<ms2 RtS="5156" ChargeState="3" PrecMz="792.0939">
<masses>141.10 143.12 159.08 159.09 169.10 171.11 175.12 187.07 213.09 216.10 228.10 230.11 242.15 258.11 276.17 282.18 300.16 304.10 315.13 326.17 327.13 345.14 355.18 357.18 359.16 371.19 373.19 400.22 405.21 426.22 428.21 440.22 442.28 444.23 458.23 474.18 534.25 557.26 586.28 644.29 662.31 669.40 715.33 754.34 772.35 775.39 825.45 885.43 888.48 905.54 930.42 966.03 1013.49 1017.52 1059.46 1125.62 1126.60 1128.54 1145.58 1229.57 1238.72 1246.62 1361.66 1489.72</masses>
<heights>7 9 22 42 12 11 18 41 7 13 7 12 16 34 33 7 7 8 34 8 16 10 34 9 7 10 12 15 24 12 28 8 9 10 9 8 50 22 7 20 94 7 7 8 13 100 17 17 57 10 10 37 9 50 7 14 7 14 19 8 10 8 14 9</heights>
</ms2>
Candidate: VSWAPALGPDAALGYHVQVGPLR (0.90)
Molecular formula: C110H168N30O29; Calculated mass: 2373.2593 Da; Intensity explained: 26%; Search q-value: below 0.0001; Protein: von Willebrand factor A domain-containing protein 1 (VWA1, A6QLN9); Organism: Bos taurus; Measured neutral mass: 2373.260 Da; Residues the ladder does not order: V1-W3, P5-L7, G8-A12, G14-Y15, H16-V17, Q18-V19, G20-L22
What each peak is:
175.12  y1
442.28  y4
669.40  y6
905.54  y8
1125.62  y10
1238.72  y11
825.45  y16++
966.03  y19++
373.19  b3
444.23  b4
169.10  b2-H2O
355.18  b3-H2O
426.22  b4-H2O
242.15  int(ALG)
258.11  int(DAA)
282.18  int(PAL)
371.19  int(DAAL)
159.09  immonium W

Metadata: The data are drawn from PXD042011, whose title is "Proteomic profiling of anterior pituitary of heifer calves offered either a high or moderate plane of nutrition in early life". Sample: Bos taurus. Sample details: material: anterior pituitary; time: 21 weeks of age. Protein cleavage by trypsin. Mass spectrometer Q Exactive HF, fragmentation HCD.